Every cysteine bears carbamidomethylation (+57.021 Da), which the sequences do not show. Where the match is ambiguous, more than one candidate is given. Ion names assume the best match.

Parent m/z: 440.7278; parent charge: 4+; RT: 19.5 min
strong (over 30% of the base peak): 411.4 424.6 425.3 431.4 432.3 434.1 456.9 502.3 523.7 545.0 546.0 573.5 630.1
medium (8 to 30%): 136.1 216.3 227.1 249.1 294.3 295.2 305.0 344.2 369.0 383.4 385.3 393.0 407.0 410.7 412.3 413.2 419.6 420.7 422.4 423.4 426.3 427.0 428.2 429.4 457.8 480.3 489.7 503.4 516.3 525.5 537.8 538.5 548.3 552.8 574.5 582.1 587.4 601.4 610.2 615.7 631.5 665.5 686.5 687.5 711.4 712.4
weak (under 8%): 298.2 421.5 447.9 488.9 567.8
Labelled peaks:
294.3  y2
431.4  y3
502.3  y4
686.5  y6
456.9  y8(2+)
525.5  y9(2+)
385.3  b3
548.3  b4
711.4  b5
537.8  b8(2+)
573.5  b9(2+)
630.1  b10(2+)
665.5  b11(2+)
447.9  y8-18(2+)
136.1  imm Y
503.4  y4 isotope
712.4  b5 isotope
Call: REVYYHPEALAHFK 0.99
Theoretical neutral mass: 1758.8842 Da | Precursor mass error: -1.2 ppm | Bonds covered: 9 of 13 | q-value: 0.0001

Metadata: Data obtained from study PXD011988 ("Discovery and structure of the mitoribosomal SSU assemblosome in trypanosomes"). The sample was taken from Trypanosoma brucei brucei TREU927. The sample: strain: TREU927; material: affinity-purified mitoribosomal small subunit assembly intermediate. Proteins were digested with trypsin. The experiment used LTQ Orbitrap Elite as its mass spectrometer. MS2 resolution: low (0.5 m/z tolerance).